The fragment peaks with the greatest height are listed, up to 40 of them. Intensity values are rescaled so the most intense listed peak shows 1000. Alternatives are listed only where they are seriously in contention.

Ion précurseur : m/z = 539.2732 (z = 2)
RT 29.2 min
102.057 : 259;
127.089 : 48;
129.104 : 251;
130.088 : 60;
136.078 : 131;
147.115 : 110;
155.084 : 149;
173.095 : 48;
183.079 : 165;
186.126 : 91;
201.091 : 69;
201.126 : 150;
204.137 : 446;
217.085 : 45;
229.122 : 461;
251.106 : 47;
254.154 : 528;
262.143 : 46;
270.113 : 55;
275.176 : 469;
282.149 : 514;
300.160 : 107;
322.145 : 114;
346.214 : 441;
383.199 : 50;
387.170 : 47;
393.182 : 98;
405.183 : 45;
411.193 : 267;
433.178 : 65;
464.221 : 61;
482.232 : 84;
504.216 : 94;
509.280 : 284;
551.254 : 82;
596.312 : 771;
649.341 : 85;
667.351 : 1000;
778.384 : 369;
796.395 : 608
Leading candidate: (-18.01)-EAVEASYAAGK
How sure: 70%
Also possible: none
Measured neutral mass: 1076.532 Da
Ions assigned: 102.06 = Imm-E, 129.10 = y1-H2O, 130.09 = y1-NH3, 136.08 = Imm-Y, 147.12 = y1, 155.08 = a2, 173.10 = internal EA-CO, 183.08 = b2, 186.13 = y2-H2O, 201.09 = internal EA, 201.13 = internal VE-CO, 204.14 = y2, 229.12 = internal VE, 251.11 = internal SY, 254.15 = a3, 275.18 = y3, 282.15 = b3, 300.16 = internal AVE, 322.15 = internal ASY, 346.21 = y4, 383.20 = a4, 393.18 = b4-H2O, 411.19 = b4, 464.22 = b5-H2O, 482.23 = b5, 509.28 = y5, 551.25 = b6-H2O, 596.31 = y6, 649.34 = y7-H2O, 667.35 = y7, 778.38 = y8-H2O, 796.40 = y8

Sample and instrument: The digest was prepared with trypsin. Instrument: Q Exactive HF-X (fragmentation by HCD).